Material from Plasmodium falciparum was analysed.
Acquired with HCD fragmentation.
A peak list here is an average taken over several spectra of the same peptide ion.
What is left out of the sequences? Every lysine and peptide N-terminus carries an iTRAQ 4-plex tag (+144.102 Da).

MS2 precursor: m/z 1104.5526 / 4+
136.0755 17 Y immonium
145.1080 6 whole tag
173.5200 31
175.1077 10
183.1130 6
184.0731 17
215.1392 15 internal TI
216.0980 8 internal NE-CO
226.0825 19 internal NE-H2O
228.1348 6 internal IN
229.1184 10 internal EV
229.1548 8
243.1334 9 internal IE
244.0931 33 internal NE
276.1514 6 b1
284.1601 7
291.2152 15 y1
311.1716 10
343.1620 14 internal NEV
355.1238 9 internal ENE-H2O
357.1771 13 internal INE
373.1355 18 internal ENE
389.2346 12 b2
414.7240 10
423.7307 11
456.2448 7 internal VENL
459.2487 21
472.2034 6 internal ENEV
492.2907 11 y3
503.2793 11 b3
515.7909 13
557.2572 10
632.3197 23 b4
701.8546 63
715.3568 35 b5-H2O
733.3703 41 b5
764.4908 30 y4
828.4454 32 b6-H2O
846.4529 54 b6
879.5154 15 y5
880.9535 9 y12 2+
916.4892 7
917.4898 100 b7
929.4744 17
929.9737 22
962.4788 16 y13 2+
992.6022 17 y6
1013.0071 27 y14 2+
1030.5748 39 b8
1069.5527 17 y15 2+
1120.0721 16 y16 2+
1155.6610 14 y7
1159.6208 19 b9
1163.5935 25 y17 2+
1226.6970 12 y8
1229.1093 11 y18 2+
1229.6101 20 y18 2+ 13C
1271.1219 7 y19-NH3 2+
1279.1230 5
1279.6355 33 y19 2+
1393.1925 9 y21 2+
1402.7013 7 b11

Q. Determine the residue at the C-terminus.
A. Lysine, i.e. K.

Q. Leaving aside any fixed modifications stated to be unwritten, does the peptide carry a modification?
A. None to report.

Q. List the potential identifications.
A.
* MINETIAIENEVENLTMSTLTYEEEFAYLDKSNK: 0.99

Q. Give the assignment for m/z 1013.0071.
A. Assignment for m/z 1013.0071: y14 2+, i.e. the last 14 residues (TYEEEFAYLDKSNK), charge 2+.

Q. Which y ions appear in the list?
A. y1, y3, y4, y5, y6, y7, y8, y12, y13, y14, y15, y16, y17, y18, y19 and y21.

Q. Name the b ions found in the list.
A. b1, b2, b3, b4, b5, b6, b7, b8, b9 and b11.